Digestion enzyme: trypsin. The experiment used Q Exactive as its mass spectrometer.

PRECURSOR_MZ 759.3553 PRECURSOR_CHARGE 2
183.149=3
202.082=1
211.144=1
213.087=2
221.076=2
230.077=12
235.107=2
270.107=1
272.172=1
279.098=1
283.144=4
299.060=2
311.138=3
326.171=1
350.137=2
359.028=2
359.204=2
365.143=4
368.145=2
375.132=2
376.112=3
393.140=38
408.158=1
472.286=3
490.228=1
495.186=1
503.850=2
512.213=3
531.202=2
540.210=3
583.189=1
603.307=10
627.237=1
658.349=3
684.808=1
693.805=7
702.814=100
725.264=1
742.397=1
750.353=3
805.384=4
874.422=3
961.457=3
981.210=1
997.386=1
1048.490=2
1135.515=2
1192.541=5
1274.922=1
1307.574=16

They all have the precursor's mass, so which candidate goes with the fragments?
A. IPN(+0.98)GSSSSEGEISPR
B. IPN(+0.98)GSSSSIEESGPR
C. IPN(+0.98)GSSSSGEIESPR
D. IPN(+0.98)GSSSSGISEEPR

Option A, IPN(+0.98)GSSSSEGEISPR. Tally of matched b and y ions: 13 for A, 10 for B, 11 for C and 10 for D.

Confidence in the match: secure
Fragment assignments: a2 183.15, b2 211.14, int. PN(+0.98) 213.09, int. PN(+0.98)G 270.11, y2 272.17, b3 326.17, y3 359.20, y4 472.29, int. PN(+0.98)GSSS 531.20, y6 658.35, y14-H2O^2 693.81, y14^2 702.81, precursor-H2O^2 750.35, y8 874.42, y9 961.46, y10 1048.49, y11 1135.52, y12 1192.54, y13 1307.57